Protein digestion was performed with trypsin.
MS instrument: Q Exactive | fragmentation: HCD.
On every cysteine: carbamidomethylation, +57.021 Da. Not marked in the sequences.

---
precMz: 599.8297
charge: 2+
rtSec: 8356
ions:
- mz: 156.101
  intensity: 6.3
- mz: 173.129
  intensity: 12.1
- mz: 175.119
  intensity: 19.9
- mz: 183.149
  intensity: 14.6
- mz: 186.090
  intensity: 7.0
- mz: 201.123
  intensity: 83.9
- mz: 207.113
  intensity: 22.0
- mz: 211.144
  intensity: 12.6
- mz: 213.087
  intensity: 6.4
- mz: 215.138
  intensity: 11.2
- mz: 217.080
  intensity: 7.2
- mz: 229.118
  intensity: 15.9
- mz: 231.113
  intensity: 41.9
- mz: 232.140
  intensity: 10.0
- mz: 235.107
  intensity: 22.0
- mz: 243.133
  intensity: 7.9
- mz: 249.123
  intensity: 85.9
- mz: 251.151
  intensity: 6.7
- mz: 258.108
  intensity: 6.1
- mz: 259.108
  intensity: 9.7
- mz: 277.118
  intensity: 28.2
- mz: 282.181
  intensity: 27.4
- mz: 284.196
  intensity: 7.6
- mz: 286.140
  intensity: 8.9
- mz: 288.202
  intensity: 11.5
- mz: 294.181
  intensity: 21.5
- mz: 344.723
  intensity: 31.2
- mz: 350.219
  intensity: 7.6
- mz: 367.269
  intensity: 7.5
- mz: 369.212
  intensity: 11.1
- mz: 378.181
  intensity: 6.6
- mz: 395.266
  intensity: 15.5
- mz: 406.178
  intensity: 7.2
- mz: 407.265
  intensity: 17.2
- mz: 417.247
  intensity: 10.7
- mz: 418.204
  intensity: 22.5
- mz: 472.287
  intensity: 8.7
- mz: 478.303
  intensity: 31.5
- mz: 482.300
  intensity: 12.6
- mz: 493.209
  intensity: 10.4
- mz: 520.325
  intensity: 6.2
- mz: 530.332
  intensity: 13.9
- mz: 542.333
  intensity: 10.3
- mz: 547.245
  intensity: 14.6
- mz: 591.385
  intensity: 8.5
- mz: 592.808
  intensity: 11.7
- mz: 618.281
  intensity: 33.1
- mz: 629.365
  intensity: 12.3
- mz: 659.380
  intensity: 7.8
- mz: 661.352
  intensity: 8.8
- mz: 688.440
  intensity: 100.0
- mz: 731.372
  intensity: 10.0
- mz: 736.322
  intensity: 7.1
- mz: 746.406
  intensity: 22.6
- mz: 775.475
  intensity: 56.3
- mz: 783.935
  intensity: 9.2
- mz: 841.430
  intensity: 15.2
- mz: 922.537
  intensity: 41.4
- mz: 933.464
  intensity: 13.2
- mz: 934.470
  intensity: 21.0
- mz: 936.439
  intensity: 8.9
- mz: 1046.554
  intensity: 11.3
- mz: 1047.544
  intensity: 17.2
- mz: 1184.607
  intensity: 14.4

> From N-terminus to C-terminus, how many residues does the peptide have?
Number of residues: 10.

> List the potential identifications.
EFFSPIALFK, probability 99%

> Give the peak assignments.
* 249.123 = a2
* 259.108 = b2-H2O
* 277.118 = b2
* 282.181 = PIA internal
* 294.181 = y2
* 344.723 = y6++
* 369.212 = SPIA internal
* 395.266 = PIAL internal
* 406.178 = b3-H2O
* 407.265 = y3
* 478.303 = y4
* 493.209 = b4-H2O
* 542.333 = PIALF internal
* 591.385 = y5
* 688.440 = y6
* 775.475 = y7
* 922.537 = y8

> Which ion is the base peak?
The ion y6 gives the peak at m/z 688.440; it corresponds to the last 6 residues (PIALFK), charge 1+.

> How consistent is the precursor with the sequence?
Computed m/z 599.8290, giving +1.2 ppm error.

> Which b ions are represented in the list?
b2.

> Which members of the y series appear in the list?
y2, y3, y4, y5, y6, y7 and y8.